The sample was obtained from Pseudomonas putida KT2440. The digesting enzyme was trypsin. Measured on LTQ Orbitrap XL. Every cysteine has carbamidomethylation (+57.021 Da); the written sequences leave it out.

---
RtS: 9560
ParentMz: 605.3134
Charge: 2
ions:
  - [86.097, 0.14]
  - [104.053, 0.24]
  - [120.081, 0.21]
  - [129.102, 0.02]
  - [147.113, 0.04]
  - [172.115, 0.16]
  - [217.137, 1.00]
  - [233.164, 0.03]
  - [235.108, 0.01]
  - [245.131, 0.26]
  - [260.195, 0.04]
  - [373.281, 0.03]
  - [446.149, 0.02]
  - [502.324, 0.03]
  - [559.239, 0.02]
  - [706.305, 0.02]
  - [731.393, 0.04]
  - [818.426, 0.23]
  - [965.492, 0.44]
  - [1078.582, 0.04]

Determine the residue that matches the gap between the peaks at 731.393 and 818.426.
The spacing comes out at 87.033. That corresponds to serine (S), residue mass 87.032.

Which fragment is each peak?
147.113 → y1
260.195 → y2
373.281 → y3
502.324 → y4
731.393 → y6
818.426 → y7
965.492 → y8
1078.582 → y9
245.131 → b2
129.102 → y1-H2O
217.137 → a2
235.108 → internal-FS
446.149 → internal-SNDE
86.097 → L/I immonium
104.053 → M immonium
120.081 → F immonium

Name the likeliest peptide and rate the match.
MLFSNDEILK, very high

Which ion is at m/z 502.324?
The peak at m/z 502.324 is y4: the last 4 residues (EILK), charge 1+.

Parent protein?
Probable ATP-binding protein YbiT (ybiT, Q88IR3), residues 422 to 431.